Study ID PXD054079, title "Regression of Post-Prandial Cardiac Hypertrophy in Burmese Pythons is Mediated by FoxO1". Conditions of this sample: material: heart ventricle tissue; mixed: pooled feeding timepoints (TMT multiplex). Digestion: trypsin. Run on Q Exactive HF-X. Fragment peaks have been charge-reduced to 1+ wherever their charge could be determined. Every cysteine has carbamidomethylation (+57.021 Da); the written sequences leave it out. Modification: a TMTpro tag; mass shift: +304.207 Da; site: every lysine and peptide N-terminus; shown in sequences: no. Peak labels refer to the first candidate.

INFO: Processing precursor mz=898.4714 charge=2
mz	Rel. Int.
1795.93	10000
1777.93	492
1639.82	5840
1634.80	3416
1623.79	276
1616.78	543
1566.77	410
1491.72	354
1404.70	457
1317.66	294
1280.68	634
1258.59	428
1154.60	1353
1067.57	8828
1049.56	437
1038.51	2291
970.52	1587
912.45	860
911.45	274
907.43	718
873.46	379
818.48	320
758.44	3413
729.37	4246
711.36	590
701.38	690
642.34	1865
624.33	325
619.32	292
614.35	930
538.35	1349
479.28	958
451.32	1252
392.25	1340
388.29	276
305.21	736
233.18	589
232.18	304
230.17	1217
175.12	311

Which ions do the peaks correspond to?
* 305.21 = tag ion
* 392.25 = b1
* 451.32 = y1
* 479.28 = b2
* 538.35 = y2
* 614.35 = a3
* 624.33 = b3-H2O
* 642.34 = b3
* 701.38 = a4
* 711.36 = b4-H2O
* 729.37 = b4
* 758.44 = y4
* 873.46 = y5
* 970.52 = y6
* 1038.51 = b7
* 1049.56 = y7-H2O
* 1067.57 = y7
* 1154.60 = y8
* 1258.59 = b9
* 1317.66 = y9
* 1404.70 = y10
* 1795.93 = precursor

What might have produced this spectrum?
SSYSPPDGYSK (confidence 0.99)

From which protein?
Nuclear receptor coactivator 5-like (LOC103066482, A0A9F2R6E6), residues 41 to 51.